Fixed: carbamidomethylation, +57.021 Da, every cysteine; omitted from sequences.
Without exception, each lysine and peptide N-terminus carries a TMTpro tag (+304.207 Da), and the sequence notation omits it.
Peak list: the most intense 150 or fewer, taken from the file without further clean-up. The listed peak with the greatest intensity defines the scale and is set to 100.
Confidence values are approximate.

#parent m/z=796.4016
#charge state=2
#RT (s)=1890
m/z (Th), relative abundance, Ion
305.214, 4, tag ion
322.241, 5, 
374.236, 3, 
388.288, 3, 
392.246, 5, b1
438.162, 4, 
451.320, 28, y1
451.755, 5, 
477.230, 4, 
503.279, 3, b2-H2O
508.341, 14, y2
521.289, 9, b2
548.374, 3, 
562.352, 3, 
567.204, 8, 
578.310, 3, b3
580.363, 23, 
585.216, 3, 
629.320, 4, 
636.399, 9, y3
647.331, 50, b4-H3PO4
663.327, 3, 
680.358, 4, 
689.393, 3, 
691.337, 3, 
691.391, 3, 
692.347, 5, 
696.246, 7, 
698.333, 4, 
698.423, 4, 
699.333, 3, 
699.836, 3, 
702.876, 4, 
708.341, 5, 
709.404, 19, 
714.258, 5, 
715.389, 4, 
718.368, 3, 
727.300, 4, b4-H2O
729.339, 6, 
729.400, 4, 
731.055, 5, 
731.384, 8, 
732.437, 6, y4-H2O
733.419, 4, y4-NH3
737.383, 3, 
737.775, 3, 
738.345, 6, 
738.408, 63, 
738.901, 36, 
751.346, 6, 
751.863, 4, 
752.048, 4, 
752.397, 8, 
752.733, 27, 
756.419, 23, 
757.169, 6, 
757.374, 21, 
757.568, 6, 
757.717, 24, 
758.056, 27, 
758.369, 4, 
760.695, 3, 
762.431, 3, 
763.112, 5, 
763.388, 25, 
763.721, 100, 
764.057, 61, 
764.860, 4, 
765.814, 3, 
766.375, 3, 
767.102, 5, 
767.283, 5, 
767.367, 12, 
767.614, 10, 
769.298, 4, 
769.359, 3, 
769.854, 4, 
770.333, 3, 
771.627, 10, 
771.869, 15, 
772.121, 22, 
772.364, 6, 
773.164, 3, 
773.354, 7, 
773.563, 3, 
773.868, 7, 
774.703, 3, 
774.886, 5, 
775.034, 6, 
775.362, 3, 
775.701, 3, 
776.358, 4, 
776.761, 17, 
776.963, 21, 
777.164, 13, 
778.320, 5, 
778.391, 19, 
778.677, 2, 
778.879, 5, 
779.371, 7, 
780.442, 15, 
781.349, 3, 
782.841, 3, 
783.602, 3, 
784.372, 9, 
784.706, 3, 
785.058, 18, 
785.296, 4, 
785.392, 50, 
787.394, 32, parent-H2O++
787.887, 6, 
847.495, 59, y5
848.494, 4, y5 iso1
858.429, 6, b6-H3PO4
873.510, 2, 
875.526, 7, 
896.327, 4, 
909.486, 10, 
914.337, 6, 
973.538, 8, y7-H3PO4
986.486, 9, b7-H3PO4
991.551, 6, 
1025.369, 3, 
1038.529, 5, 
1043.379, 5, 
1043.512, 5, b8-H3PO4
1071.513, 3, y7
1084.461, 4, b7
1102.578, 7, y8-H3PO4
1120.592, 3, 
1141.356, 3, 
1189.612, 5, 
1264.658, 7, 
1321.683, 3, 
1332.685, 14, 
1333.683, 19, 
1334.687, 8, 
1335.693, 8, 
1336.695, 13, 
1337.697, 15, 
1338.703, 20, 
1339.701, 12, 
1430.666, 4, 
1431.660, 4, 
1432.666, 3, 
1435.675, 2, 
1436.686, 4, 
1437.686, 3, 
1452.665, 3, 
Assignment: SEGS(+79.97)PNQGK (very strong, 99%)
Modifications: phosphorylation on S4; Monoisotopic mass: 1590.7900 Da; Precursor error: -0.8 ppm; Intensity explained: 19%; Cleavages seen: 7 of 8; Neutral mass: 1590.789 Da; Residues whose order the peaks leave open: P5-N6

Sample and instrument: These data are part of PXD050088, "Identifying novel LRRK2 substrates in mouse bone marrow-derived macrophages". The material is from Mus musculus. Cells lysed in urea buffer, reduced, alkylated, digested with LysC and trypsin, TMTpro 16-plex labelled and pooled. Phosphopeptides enriched by sequential metal oxide affinity chromatography (SMOAC), basic reversed-phase fractionated, analysed on an Orbitrap Eclipse with HCD MS2 or SPS MS3. Experimental condition: material: bone marrow-derived macrophages. The digest was prepared with trypsin. Fragmentation: CID; instrument: Orbitrap Eclipse.